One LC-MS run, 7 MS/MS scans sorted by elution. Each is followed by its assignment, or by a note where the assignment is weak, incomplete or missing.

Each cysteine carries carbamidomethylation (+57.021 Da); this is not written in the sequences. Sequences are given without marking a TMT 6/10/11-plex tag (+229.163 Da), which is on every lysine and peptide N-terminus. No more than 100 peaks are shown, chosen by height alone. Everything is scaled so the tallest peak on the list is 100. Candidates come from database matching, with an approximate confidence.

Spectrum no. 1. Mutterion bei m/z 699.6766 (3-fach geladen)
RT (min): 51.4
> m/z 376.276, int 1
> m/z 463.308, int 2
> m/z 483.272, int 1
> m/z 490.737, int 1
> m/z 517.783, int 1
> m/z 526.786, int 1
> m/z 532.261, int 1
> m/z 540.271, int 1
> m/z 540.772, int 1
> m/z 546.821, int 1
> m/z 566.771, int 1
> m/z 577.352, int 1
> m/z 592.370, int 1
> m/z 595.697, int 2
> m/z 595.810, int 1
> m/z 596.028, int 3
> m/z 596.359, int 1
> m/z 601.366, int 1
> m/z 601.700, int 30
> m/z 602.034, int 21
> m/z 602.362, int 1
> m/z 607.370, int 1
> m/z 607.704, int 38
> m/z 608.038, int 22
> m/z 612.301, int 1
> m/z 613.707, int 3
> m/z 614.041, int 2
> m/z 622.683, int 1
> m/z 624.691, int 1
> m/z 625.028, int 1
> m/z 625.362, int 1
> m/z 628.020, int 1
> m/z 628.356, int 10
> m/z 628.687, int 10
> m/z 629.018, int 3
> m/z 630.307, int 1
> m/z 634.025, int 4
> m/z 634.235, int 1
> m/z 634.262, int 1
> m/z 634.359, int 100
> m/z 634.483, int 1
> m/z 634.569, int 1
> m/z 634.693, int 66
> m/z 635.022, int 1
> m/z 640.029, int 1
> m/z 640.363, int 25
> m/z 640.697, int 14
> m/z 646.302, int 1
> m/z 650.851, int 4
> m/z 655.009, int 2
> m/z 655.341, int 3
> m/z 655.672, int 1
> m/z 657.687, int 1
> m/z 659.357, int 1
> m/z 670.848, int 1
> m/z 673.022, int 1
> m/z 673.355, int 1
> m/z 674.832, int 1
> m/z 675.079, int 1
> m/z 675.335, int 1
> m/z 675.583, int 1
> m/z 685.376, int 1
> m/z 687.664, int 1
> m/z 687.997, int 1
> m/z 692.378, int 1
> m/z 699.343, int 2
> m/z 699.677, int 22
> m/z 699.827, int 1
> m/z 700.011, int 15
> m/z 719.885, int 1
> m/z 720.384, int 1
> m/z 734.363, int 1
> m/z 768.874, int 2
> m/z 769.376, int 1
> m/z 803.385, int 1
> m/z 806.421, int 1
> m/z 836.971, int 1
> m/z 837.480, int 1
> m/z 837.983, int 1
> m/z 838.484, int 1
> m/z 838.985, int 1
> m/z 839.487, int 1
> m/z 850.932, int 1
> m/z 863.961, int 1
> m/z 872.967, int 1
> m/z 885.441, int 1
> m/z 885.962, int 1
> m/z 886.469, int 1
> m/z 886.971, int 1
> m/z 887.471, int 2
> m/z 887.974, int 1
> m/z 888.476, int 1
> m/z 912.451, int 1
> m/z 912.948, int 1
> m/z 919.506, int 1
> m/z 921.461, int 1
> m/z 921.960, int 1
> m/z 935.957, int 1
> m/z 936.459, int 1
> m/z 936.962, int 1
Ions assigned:
376.276	y1
463.308	y2
630.307	y3
532.261	y6++
850.932	y9++
595.810	b5++
734.363	b7++
612.301	y3-H2O
483.272	y6-H3PO4++
566.771	y7-H3PO4++
546.821	b5-H3PO4++
685.376	b7-H3PO4++
768.874	b8-H3PO4++
699.677	parent+++
700.011	parent+++ iso1
769.376	b8-H3PO4++ iso1
Hits: {"S[Phospho]KLS[Phospho]RNYS[Phospho]SK": "long shot, 35%", "SKLS[Phospho]RNY[Phospho]S[Phospho]SK": "long shot, 5%", "S[Phospho]KLSRNY[Phospho]S[Phospho]SK": "long shot, 5%", "S[Phospho]KLS[Phospho]RNY[Phospho]SSK": "long shot, 5%"}

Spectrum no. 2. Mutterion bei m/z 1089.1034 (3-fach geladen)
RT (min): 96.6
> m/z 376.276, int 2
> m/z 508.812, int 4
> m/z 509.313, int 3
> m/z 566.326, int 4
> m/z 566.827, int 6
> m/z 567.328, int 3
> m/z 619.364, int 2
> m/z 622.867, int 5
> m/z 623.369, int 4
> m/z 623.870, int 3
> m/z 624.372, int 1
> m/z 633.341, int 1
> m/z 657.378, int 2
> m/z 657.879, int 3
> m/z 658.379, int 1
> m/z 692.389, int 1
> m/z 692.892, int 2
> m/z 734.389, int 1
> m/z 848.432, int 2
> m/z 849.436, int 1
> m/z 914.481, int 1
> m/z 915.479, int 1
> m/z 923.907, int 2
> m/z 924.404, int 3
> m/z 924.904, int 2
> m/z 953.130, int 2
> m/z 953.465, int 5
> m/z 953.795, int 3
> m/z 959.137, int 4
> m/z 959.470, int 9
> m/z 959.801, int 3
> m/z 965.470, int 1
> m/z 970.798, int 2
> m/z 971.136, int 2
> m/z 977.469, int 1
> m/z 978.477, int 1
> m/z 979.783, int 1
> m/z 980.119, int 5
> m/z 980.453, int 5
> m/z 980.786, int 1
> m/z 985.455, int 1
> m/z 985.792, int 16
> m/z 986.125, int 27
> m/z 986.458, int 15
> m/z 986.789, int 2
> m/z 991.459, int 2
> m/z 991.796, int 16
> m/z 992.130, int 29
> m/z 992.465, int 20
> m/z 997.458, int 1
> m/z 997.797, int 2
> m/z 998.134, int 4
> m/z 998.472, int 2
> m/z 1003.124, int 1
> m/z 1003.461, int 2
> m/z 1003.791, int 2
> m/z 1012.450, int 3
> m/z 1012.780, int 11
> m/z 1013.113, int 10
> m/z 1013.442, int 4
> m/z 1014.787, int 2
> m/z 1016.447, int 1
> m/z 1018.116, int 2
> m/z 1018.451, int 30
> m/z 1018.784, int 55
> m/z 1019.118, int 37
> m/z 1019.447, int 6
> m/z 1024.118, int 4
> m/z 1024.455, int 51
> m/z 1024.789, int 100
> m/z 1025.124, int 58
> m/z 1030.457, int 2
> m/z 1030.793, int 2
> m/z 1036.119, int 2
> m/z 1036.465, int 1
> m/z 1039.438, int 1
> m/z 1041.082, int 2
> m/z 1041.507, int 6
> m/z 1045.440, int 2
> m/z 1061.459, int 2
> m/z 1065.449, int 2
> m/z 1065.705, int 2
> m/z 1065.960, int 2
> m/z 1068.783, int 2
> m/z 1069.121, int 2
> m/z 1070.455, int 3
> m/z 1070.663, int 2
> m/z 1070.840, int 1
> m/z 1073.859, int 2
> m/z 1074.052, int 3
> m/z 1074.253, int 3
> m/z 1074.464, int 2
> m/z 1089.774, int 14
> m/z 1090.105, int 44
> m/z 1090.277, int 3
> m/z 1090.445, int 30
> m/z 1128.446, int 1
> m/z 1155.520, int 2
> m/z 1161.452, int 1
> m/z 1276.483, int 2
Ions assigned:
376.276	y1
619.364	y3
734.389	y4
848.432	y5
977.469	y6
508.812	b5++
566.326	b6++
622.867	b7++
959.470	y6-H2O
657.378	b8-H3PO4++
509.313	b5++ iso1
566.827	b6++ iso1
567.328	b6++ iso2
623.369	b7++ iso1
623.870	b7++ iso2
624.372	b7++ iso3
849.436	y5 iso1
978.477	y6 iso1
Hits: {"INSKDDIS[Phospho]SS[Phospho]S[Phospho]S[Phospho]CEENDENK": "long shot, 25%", "INSKDDIS[Phospho]S[Phospho]SS[Phospho]S[Phospho]CEENDENK": "long shot, 25%", "INSKDDIS[Phospho]S[Phospho]S[Phospho]SS[Phospho]CEENDENK": "long shot, 20%", "INSKDDIS[Phospho]S[Phospho]S[Phospho]S[Phospho]SCEENDENK": "long shot, 15%"}
Protein: Nascent polypeptide-associated complex subunit alpha, putative (PF3D7_0621800, C6KT55)

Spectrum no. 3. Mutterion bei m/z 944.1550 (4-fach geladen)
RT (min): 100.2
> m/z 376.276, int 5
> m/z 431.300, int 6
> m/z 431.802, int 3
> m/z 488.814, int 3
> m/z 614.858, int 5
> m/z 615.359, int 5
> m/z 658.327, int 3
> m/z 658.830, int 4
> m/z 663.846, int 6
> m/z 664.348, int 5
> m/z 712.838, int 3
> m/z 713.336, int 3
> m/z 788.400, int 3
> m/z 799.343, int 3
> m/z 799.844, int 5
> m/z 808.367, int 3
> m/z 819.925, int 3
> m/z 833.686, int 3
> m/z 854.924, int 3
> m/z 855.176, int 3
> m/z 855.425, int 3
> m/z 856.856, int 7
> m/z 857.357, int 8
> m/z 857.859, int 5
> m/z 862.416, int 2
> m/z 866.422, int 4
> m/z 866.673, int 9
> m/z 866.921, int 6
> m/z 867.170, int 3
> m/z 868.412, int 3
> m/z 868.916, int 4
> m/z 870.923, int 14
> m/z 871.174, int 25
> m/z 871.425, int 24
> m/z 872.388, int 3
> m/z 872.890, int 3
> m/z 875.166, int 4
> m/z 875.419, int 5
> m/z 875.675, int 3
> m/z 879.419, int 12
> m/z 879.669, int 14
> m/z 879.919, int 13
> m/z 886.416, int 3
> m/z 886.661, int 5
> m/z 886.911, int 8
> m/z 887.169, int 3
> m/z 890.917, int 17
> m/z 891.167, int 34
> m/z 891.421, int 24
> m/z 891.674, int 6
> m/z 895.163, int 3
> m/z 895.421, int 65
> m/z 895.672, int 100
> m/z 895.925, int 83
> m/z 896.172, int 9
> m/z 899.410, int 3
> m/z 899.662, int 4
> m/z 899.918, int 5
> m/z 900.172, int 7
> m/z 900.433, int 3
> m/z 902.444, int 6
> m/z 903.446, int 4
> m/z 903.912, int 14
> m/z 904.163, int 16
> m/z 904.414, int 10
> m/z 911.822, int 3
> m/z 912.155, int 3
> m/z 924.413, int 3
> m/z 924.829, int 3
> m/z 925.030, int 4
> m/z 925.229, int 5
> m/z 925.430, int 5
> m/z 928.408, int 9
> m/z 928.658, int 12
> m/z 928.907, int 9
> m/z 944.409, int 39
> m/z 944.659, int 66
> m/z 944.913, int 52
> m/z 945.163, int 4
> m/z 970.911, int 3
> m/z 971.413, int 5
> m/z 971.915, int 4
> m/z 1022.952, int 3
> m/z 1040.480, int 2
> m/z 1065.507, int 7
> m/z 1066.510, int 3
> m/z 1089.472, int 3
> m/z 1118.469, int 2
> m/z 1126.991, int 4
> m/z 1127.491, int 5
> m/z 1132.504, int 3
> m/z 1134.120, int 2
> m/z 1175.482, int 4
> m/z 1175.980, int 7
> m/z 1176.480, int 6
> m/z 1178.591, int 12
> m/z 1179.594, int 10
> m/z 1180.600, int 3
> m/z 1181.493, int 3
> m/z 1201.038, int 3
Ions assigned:
376.276	y1
431.300	y3++
488.814	y4++
712.838	y7++
788.400	b5
902.444	b6
1065.507	b7
1178.591	b8
658.327	b9++
799.343	b11++
856.856	b12++
970.911	b14++
1175.482	b17++
663.846	y7-H3PO4++
868.412	y10-H3PO4++
872.388	b13-H3PO4++
431.802	y3++ iso1
658.830	b9++ iso1
664.348	y7-H3PO4++ iso1
713.336	y7++ iso1
799.844	b11++ iso1
857.357	b12++ iso1
857.859	b12++ iso2
868.916	y10-H3PO4++ iso1
872.890	b13-H3PO4++ iso1
903.446	b6 iso1
971.413	b14++ iso1
971.915	b14++ iso2
1066.510	b7 iso1
1175.980	b17++ iso1
1176.480	b17++ iso2
1179.594	b8 iso1
1180.600	b8 iso2
Hits: {"DESNLNYLHS[Phospho]DDEVFM[Oxidation]DNS[Phospho]S[Phospho]DQKK": "very likely, 90%"}
Modifications: phosphorylation on S10, oxidation on M16, phosphorylation on S19 and phosphorylation on S20
Calculated mass: 3772.5863 Da
Share of listed intensity explained: 16%
Cleavages seen: 12 of 23
Protein: PH domain-containing protein (PF3D7_1141300, Q8IHV2)

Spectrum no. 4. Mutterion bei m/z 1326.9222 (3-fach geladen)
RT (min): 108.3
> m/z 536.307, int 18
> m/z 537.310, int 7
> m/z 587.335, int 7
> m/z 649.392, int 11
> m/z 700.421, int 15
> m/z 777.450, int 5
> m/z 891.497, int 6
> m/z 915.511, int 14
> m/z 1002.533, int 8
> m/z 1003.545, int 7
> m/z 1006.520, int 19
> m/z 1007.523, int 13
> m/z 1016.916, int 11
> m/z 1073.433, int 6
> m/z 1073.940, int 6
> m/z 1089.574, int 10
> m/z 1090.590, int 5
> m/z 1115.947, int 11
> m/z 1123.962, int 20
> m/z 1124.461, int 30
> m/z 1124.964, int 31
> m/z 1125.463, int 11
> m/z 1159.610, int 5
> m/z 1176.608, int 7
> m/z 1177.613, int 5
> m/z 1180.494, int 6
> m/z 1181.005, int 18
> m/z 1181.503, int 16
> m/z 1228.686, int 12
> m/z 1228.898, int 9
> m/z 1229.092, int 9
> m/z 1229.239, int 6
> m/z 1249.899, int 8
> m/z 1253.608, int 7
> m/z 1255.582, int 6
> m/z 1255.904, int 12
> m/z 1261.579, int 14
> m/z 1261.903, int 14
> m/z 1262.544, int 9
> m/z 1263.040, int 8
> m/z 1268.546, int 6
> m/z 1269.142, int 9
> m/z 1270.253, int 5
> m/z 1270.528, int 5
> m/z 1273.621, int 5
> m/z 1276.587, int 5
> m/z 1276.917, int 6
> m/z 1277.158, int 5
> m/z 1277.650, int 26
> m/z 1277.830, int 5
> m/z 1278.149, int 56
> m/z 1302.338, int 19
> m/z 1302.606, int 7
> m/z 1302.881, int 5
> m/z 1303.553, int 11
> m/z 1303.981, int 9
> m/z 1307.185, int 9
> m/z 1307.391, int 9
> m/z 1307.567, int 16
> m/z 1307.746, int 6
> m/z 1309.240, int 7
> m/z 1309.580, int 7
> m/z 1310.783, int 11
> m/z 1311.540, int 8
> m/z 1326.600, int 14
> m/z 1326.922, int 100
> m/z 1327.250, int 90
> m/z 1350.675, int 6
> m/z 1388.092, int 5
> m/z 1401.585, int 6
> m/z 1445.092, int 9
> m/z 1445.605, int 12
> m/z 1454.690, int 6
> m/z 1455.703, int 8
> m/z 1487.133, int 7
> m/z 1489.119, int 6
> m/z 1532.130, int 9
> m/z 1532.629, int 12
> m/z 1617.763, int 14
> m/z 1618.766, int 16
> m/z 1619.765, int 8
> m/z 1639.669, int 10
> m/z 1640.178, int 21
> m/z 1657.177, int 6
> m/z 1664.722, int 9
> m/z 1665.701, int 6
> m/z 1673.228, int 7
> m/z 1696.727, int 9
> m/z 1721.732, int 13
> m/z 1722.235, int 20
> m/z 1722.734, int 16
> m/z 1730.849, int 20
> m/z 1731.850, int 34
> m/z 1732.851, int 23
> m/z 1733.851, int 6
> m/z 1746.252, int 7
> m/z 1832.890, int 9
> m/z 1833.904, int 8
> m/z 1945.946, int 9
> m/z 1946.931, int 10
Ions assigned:
536.307	y2
649.392	y3
777.450	y4
891.497	y5
1006.520	y6
1073.433	y16++
1123.962	y17++
1180.494	y18++
587.335	b4
700.421	b5
915.511	b7
1002.533	b8
1089.574	b9
1176.608	b10
1454.690	b12
1617.763	b13
1730.849	b14
1945.946	b16
537.310	y2 iso1
1003.545	b8 iso1
1007.523	y6 iso1
1073.940	y16++ iso1
1124.461	y17++ iso1
1124.964	y17++ iso2
1125.463	y17++ iso3
1177.613	b10 iso1
1181.005	y18++ iso1
1181.503	y18++ iso2
1455.703	b12 iso1
1618.766	b13 iso1
1619.765	b13 iso2
1731.850	b14 iso1
1732.851	b14 iso2
1733.851	b14 iso3
Hits: {"SGNVLSQSSSYDYITNS[Phospho]DGNDNDDIDNQICK picked at isotope +2": "very likely, 85%", "SGNVLSQSSSYDYIT[Phospho]NSDGNDNDDIDNQICK picked at isotope +2": "long shot, 10%"}
Modifications: phosphorylation on S17
Calculated mass: 3975.7359 Da
Share of listed intensity explained: 34%
Cleavages seen: 16 of 30
Protein: Trafficking protein particle complex subunit 8, putative (PF3D7_0505100, Q8I451)

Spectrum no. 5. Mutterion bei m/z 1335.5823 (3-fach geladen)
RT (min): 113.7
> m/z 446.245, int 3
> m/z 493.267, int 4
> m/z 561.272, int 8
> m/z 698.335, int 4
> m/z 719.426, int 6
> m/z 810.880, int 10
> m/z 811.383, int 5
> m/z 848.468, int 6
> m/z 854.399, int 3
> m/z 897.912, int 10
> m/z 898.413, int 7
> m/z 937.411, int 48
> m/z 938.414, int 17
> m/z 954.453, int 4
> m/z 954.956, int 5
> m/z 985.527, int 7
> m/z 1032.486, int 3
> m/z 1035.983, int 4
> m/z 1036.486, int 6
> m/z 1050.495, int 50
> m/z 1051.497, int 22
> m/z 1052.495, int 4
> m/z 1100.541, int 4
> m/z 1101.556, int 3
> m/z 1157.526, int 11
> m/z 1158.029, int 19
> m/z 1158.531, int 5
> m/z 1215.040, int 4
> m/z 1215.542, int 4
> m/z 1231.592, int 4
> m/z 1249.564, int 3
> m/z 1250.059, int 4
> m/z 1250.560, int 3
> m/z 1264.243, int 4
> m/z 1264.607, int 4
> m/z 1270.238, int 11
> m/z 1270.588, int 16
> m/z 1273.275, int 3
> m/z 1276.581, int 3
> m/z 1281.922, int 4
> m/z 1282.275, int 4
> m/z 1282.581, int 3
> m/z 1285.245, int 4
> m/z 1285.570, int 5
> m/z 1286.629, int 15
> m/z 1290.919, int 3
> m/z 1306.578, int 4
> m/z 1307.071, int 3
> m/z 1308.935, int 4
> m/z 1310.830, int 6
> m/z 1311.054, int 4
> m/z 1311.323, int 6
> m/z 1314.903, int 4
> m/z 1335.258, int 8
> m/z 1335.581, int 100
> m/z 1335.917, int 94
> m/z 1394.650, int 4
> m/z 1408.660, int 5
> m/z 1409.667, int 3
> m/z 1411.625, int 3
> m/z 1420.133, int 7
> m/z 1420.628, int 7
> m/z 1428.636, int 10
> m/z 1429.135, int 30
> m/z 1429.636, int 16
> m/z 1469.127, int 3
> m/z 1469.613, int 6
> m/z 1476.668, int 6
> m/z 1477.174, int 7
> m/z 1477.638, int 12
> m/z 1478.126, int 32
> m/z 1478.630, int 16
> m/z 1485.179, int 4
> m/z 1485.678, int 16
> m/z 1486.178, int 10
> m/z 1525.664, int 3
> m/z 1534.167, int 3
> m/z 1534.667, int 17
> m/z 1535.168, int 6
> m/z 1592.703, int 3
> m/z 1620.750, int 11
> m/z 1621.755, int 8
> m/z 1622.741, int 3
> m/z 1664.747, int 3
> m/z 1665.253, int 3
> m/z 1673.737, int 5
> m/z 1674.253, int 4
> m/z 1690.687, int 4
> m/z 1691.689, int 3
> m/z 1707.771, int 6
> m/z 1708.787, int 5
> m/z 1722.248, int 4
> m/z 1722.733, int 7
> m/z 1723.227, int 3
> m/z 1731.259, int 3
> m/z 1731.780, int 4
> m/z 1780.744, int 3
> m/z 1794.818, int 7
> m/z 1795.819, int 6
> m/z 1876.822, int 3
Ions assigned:
719.426	y4
848.468	y5
985.527	y6
493.267	y6++
1231.592	y8
1394.650	y9
1620.750	y11
810.880	y11++
1707.771	y12
854.399	y12++
1794.818	y13
897.912	y13++
954.453	y14++
1035.983	y15++
1157.526	y17++
1215.040	y18++
1477.638	y22++
1534.167	y23++
1722.248	y26++
446.245	b2
561.272	b3
937.411	b6
1050.495	b7
1408.660	b10
1690.687	b12
1249.564	y19-H3PO4++
1306.578	y20-H3PO4++
1428.636	y22-H3PO4++
1485.179	y23-H3PO4++
1525.664	y23-NH3++
1032.486	b7-H2O
811.383	y11++ iso1
898.413	y13++ iso1
938.414	b6 iso1
954.956	y14++ iso1
1036.486	y15++ iso1
1051.497	b7 iso1
1052.495	b7 iso2
1158.029	y17++ iso1
1158.531	y17++ iso2
1215.542	y18++ iso1
1250.059	y19-H3PO4++ iso1
1250.560	y19-H3PO4++ iso2
1307.071	y20-H3PO4++ iso1
1409.667	b10 iso1
1429.135	y22-H3PO4++ iso1
1429.636	y22-H3PO4++ iso2
1485.678	y23-H3PO4++ iso1
1486.178	y23-H3PO4++ iso2
1534.667	y23++ iso1
1535.168	y23++ iso2
1621.755	y11 iso1
1691.689	b12 iso1
1708.787	y12 iso1
1795.819	y13 iso1
Hits: {"TDDFNDIPFNS[Phospho]DNEYISSPEYMDHEQNTK picked at isotope +1": "near certain, 99%"}
Modifications: phosphorylation on S11
Calculated mass: 4002.7185 Da
Share of listed intensity explained: 53%
Cleavages seen: 17 of 28
Protein: Uncharacterized protein (PF3D7_1343100, Q8IDQ8)

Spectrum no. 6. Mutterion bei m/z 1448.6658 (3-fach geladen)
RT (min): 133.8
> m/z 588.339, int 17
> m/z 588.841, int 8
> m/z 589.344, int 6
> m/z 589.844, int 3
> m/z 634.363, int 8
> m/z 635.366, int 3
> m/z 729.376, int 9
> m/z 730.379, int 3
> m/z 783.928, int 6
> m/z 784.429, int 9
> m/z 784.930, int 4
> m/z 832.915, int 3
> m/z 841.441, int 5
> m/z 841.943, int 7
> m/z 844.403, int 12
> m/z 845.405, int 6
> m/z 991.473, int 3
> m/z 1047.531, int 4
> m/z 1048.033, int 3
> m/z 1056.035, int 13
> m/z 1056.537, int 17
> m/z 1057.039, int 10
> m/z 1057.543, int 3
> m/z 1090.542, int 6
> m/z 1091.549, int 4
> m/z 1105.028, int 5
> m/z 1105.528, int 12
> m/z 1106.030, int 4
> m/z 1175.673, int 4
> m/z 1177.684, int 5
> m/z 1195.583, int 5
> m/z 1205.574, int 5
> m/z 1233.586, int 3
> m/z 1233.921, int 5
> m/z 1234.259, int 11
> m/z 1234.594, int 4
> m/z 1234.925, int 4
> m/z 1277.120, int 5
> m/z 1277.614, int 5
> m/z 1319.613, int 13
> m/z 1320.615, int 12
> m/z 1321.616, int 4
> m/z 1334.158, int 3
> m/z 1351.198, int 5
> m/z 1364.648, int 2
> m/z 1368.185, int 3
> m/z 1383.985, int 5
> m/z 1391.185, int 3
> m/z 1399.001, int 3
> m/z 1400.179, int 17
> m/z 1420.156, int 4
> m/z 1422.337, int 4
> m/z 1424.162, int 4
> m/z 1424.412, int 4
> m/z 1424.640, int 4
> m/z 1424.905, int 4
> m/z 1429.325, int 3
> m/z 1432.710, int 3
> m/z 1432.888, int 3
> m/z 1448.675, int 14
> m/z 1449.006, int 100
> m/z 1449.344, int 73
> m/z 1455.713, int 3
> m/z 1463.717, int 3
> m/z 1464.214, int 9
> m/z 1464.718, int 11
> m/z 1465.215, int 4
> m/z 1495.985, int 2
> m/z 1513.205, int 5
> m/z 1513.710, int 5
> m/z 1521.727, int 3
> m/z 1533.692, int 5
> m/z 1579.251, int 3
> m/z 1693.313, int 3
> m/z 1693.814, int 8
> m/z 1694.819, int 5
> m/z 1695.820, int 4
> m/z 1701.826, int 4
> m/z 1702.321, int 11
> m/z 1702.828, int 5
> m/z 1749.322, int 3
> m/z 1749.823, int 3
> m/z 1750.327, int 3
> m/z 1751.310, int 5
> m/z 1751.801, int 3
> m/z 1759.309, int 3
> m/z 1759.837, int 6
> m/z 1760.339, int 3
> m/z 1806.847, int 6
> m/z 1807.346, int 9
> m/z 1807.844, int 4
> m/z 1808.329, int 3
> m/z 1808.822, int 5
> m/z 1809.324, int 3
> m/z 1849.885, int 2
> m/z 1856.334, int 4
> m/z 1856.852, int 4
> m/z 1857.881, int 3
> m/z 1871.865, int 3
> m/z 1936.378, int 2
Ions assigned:
634.363	y3
832.915	y9++
1105.028	y14++
729.376	b5
844.403	b6
991.473	b7
1090.542	b8
1319.613	b10
1693.814	b13
1175.673	y6-H3PO4
588.339	y6-H3PO4++
783.928	y9-H3PO4++
841.441	y10-H3PO4++
1056.035	y14-H3PO4++
1463.717	y20-H3PO4++
1856.334	y26-H2O++
588.841	y6-H3PO4++ iso1
589.344	y6-H3PO4++ iso2
589.844	y6-H3PO4++ iso3
635.366	y3 iso1
730.379	b5 iso1
784.429	y9-H3PO4++ iso1
784.930	y9-H3PO4++ iso2
841.943	y10-H3PO4++ iso1
845.405	b6 iso1
1056.537	y14-H3PO4++ iso1
1057.039	y14-H3PO4++ iso2
1057.543	y14-H3PO4++ iso3
1091.549	b8 iso1
1105.528	y14++ iso1
1106.030	y14++ iso2
1320.615	b10 iso1
1321.616	b10 iso2
1464.214	y20-H3PO4++ iso1
1464.718	y20-H3PO4++ iso2
1465.215	y20-H3PO4++ iso3
1694.819	b13 iso1
1695.820	b13 iso2
Hits: {"GNVNDDFVNDNFIYYDSNIDDIYDKS[Phospho]DEEK picked at isotope +1": "near certain, 99%"}
Modifications: phosphorylation on S26
Calculated mass: 4341.9723 Da
Share of listed intensity explained: 38%
Cleavages seen: 9 of 29
Protein: Ubiquitin-like protein, putative (PF3D7_0922100, Q8I2T2)

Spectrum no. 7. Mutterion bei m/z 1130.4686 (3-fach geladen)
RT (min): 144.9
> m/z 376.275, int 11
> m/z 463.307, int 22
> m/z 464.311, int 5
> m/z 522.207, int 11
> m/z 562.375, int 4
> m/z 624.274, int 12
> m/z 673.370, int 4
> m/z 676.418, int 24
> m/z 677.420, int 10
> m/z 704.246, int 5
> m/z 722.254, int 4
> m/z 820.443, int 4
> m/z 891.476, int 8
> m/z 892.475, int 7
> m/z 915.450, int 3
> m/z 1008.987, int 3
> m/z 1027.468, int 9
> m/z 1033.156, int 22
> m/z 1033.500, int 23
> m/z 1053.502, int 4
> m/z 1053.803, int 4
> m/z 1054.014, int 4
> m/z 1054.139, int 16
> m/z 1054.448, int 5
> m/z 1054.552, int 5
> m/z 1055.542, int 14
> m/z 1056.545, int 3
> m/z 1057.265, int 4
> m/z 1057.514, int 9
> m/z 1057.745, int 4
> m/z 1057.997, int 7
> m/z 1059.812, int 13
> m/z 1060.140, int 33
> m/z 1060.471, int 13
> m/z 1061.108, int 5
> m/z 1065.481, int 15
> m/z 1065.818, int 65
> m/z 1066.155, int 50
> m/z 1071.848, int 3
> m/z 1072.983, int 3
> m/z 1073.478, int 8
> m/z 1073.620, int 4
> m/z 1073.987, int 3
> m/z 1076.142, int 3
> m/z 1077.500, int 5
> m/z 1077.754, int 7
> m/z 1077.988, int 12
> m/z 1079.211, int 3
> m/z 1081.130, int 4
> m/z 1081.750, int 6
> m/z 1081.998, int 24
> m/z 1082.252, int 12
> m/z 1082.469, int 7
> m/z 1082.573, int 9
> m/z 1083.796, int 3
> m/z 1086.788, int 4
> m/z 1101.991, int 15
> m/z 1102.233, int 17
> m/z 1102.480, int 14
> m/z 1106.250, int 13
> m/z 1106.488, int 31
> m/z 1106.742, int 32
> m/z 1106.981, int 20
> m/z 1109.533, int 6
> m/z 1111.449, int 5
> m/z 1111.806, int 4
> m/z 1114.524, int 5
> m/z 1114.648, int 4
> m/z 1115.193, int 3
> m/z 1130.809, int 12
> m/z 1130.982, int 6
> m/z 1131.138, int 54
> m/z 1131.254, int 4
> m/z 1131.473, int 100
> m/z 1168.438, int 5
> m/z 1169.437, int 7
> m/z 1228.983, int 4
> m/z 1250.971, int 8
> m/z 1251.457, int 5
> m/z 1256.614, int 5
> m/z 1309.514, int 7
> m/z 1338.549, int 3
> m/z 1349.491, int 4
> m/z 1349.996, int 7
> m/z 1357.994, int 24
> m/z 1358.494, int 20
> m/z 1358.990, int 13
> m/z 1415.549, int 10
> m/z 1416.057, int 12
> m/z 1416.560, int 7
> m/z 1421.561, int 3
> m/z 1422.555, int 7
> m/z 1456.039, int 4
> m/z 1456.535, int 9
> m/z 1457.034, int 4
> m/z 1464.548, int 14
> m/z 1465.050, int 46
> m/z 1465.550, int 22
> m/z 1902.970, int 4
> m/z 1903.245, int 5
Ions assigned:
376.275	y1
463.307	y2
562.375	y3
676.418	y4
1168.438	y17++
673.370	b4
820.443	b5
891.476	b6
1054.552	b7
464.311	y2 iso1
677.420	y4 iso1
892.475	b6 iso1
Hits: {"QLSDFAYS[Phospho]NNNS[Phospho]TDDEES[Phospho]NINVSK": "long shot, 30%", "QLSDFAYS[Phospho]NNNST[Phospho]DDEES[Phospho]NINVSK": "long shot, 10%", "QLSDFAY[Phospho]S[Phospho]NNNS[Phospho]TDDEESNINVSK": "long shot, 10%", "QLSDFAYS[Phospho]NNNS[Phospho]T[Phospho]DDEESNINVSK": "long shot, 10%"}

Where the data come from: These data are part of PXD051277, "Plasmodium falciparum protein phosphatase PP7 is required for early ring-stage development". The sample was sourced from Plasmodium falciparum 3D7. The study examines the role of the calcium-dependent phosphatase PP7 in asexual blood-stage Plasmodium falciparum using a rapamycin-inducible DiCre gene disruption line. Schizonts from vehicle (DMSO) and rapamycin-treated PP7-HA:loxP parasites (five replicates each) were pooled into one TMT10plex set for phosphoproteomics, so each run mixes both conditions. Experimental condition: strain: 3D7 DiCre PP7-HA:loxP; material: schizonts (saponin-lysed parasite pellet); medium: RPMI 1640 with Albumax II in human erythrocytes; extract: SMOAC phosphopeptide enrichment, basic reversed-phase fractionation; tmt channels: vehicle (DMSO) vs rapamycin-induced PP7 disruption, 5 each; fraction: fraction 4. Proteins were subjected to digestion with trypsin. Spectra were acquired by CID fragmentation; the instrument was Orbitrap Eclipse.